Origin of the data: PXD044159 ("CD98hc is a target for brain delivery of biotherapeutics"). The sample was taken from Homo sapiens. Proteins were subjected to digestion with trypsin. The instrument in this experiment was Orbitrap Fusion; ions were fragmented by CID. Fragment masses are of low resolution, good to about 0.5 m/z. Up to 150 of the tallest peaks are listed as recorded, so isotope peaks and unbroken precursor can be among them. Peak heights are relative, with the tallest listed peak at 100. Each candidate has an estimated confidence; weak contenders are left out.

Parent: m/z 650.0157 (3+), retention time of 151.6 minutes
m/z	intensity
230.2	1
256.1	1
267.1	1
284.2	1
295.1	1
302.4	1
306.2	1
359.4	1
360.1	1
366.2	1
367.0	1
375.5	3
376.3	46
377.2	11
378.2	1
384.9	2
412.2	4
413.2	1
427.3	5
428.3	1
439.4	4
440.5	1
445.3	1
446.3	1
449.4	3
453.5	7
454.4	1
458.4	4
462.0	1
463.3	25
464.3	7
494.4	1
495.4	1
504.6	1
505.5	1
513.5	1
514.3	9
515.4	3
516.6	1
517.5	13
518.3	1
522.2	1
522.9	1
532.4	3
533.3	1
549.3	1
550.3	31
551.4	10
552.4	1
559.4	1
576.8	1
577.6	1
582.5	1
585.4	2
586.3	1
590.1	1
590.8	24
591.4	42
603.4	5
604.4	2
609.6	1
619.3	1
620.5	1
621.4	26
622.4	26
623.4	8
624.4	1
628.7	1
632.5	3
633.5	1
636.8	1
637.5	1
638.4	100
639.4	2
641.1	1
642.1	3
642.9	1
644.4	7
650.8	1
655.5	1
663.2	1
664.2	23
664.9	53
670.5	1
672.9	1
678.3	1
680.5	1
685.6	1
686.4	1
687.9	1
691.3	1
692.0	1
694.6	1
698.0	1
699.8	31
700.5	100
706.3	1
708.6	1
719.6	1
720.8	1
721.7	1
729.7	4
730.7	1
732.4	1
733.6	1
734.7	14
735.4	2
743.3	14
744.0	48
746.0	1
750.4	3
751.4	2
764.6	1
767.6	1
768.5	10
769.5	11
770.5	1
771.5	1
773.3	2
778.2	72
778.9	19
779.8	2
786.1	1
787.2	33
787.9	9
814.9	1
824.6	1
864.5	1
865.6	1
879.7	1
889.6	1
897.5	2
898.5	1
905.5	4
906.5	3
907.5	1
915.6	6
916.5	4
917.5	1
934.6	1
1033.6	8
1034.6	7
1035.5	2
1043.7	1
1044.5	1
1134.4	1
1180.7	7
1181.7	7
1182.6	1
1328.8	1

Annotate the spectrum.
y1 +K[TMT6plex]: 376.3
y2 +S: 463.3
y3 +S: 550.3
y4 +A: 621.4
y5 +F: 768.5
y6 +F: 915.6
y6(2+): 458.4
b3 +[TMT6plex]-TYQ: 622.4
b5 +PW: 905.5
b6 +Q: 1033.6
b6(2+): 517.5
b7 +F: 1180.7
b7(2+): 590.8
b9(2+) +FA: 699.8
b10(2+) +S: 743.3
b11(2+) +S: 787.2
y3-18: 532.4
y4-18: 603.4
y5-18: 750.4
y6-18(2+): 449.4
b11-18(2+): 778.2
b8(2+) or y9(2+): 664.2
y1 M+1: 377.2
y2 M+1: 464.3
y3-18 M+1: 533.3
y3 M+1: 551.4
b3 M+1: 623.4

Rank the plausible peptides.
[TMT6plex]-TYQPWQFFASSK[TMT6plex]
Confidence: very strong, 99%
Lower-ranked matches: none found